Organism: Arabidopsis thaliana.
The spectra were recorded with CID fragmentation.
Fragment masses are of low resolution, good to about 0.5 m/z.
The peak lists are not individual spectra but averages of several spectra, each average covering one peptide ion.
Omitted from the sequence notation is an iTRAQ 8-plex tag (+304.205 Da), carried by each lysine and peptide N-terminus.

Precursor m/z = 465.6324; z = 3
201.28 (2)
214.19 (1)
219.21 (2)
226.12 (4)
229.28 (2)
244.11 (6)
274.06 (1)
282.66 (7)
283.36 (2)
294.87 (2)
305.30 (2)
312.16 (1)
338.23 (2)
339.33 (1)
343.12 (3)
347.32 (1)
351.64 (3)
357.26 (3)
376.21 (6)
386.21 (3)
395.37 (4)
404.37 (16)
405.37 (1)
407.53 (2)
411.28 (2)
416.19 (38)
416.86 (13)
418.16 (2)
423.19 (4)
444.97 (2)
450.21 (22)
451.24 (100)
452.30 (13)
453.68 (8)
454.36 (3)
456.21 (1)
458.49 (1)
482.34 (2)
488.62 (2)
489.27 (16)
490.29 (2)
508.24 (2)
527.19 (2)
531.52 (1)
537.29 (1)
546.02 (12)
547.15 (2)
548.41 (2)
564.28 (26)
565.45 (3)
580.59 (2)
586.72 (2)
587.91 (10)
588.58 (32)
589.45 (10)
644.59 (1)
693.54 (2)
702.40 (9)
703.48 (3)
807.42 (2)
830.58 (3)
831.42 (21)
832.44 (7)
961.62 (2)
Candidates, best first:
  ALVNELK	99%
Modified residues: only the fixed ones | Bonds covered: 6 of 6 | Protein: Chaperonin 60 subunit beta 2, chloroplastic (CPN60B2, Q9LJE4) | Organism: Arabidopsis thaliana | Order not fixed by the main ion series: none
Matched peaks: y1++ (226.12), y2++ (282.66), b4++ (351.64), b1+ (376.21), y4++ (404.37), b5++ (416.19), y1+ (451.24), y1+ 13C (452.30), y5++ (453.68), b2+ (489.27), b2+ 13C (490.29), y2+ (564.28), y2+ 13C (565.45), b4+ (702.40), b4+ 13C (703.48), y4+ (807.42), b5+ (831.42), b5+ 13C (832.44)